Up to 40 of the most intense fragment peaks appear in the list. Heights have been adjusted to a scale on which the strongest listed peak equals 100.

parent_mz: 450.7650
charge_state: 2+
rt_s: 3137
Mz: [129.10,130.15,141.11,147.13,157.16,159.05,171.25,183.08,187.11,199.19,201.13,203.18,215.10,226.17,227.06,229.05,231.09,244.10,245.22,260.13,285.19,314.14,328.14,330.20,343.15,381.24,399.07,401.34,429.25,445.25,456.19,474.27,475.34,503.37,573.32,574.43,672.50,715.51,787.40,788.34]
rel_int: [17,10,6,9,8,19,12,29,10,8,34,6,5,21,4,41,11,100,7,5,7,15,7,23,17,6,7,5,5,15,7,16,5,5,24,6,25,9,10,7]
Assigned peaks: 147.13 is y_1 +K | 244.10 is y_2 +P | 343.15 is y_3 +V | 474.27 is y_4 +M | 573.32 is y_5 +V | 672.50 is y_6 +V | 787.40 is y_7 +D | 229.05 is b_2 +LD | 328.14 is b_3 +V | 129.10 is y_1-H2O | 226.17 is y_2-H2O | 456.19 is y_4-H2O | 201.13 is a_2 | 475.34 is y_4 isotope | 574.43 is y_5 isotope | 788.34 is y_7 isotope
Peptide: LDVVMVPK (confidence 0.99)
Calculated monoisotopic mass: 899.5150 Da | Mass error: +0.5 ppm | Bonds covered: 7 of 7 | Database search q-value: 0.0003 | Neutral mass: 899.515 Da

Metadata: Material from Methylorubrum extorquens PA1 was analysed. Sample conditions: strain: PA1; material: bacterial cells. The protein sample was treated with trypsin for digestion. MS instrument: Orbitrap Fusion | fragmentation: HCD. Fragment masses are of low resolution, good to about 0.5 m/z.